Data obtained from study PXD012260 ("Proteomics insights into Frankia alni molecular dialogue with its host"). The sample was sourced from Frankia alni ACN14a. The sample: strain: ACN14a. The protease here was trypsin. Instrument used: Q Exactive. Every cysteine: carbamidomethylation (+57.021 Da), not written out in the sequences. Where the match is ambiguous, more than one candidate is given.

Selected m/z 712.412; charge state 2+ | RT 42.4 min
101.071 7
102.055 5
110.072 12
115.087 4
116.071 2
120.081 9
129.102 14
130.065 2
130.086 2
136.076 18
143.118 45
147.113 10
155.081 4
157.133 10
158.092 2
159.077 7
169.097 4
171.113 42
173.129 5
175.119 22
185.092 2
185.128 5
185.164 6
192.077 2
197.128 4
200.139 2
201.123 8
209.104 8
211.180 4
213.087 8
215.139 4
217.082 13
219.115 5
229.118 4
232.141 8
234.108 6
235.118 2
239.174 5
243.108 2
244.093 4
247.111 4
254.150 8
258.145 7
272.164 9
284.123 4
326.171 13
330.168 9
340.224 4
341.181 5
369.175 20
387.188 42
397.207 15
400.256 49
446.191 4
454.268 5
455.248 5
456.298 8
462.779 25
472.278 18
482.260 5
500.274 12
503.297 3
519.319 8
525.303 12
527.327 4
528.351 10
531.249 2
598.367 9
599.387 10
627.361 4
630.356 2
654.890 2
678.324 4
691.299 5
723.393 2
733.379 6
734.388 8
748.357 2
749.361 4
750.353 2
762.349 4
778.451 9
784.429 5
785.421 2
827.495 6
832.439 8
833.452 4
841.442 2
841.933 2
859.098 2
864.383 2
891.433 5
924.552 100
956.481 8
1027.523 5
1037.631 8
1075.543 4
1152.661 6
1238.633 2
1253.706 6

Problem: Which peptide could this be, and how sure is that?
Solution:
1. GITDLPDLAKPGVK	firm, 99%

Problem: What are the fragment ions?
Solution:
m/z 129.102: y1-H2O
m/z 130.086: y1-NH3
m/z 143.118: a2
m/z 147.113: y1
m/z 155.081: internal PG
m/z 157.133: internal LA-CO
m/z 171.113: b2
m/z 185.092: internal PD-CO
m/z 185.128: internal LA
m/z 197.128: internal IT-H2O
m/z 200.139: internal AK
m/z 201.123: internal DL-CO
m/z 213.087: internal PD
m/z 215.139: internal IT
m/z 217.082: internal TD
m/z 229.118: internal DL
m/z 254.150: b3-H2O
m/z 272.164: b3
m/z 326.171: internal DLP
m/z 330.168: internal ITD
m/z 369.175: b4-H2O
m/z 387.188: b4
m/z 397.207: internal PDLA
m/z 400.256: y4
m/z 454.268: y9-NH3++
m/z 462.779: y9++
m/z 472.278: a5
m/z 482.260: b5-H2O
m/z 500.274: b5
m/z 519.319: y10++
m/z 525.303: internal PDLAK
m/z 528.351: y5
m/z 599.387: y6
m/z 627.361: y12++
m/z 630.356: b13-H2O++
m/z 827.495: y8
m/z 924.552: y9
m/z 1037.631: y10
m/z 1152.661: y11
m/z 1253.706: y12

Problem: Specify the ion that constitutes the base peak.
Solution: Ion y9 is the peak at m/z 924.552: the last 9 residues (PDLAKPGVK), charge 1+.

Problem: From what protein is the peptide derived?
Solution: Molybdate-binding protein (FRAAL3835, Q0RJ35), residues 96 to 109.